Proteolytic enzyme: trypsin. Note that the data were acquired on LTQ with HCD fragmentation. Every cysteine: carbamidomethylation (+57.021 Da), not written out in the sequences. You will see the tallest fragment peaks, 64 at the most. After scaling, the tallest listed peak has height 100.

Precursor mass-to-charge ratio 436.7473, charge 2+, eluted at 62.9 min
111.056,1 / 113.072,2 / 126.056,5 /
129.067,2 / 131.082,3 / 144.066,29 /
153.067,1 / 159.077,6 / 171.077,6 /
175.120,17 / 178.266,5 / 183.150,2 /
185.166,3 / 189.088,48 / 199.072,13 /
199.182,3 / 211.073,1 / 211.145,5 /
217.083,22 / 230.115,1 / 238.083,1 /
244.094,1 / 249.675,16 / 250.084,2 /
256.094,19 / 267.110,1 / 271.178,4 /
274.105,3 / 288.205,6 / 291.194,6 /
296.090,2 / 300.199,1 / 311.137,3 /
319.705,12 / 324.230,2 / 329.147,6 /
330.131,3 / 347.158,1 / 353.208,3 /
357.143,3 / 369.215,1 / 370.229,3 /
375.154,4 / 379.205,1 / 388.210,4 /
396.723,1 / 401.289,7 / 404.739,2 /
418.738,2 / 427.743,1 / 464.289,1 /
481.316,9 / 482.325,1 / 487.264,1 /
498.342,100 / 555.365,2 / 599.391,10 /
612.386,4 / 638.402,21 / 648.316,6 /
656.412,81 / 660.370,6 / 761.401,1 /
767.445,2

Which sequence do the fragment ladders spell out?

Precursor (2+) at m/z 436.7473: neutral mass 871.480 Da.

y series, read from the C-terminus, starting from water plus a proton (19.018):
y1 175.120: +156.102 = R
y2 288.205: +113.085 = L/I
y3 401.289: +113.084 = L/I
y4 498.342: +97.053 = P
y5 599.391: +101.049 = T
y6 656.412: +57.021 = G
Remaining mass between the last y ion and MH+: 216.08 = a mass that would fit D + T, or E + S

For the b series, read from the N-terminus and start from a proton (1.007):
b2 217.083: +216.076 = a mass that would fit D + T, or E + S
b3 274.105: +57.022 = G
b4 375.154: +101.049 = T

These singly charged ions give only part of the sequence: {216.076}GTPLLR. Read L as L or I.

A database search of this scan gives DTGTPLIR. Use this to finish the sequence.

DT weighs 216.075, for the gap of 216.076.
The whole peptide comes to 871.476 Da, against 871.480 measured.

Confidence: 0.99
What each peak is:
  131.082 int(TG-28)
  159.077 int(TG)
  175.120 y1
  183.150 int(PL-28)
  189.088 a2
  199.072 b2-18
  211.145 int(PL)
  217.083 b2
  249.675 y4(2+)
  256.094 b3-18
  271.178 y2-17
  274.105 b3
  288.205 y2
  291.194 y5-18(2+)
  300.199 y5(2+)
  319.705 y6-18(2+)
  324.230 int(PLI)
  347.158 a4
  357.143 b4-18
  369.215 int(GTPL)
  370.229 y7-18(2+)
  375.154 b4
  401.289 y3
  427.743 precursor-18(2+)
  481.316 y4-17
  498.342 y4
  599.391 y5
  638.402 y6-18
  656.412 y6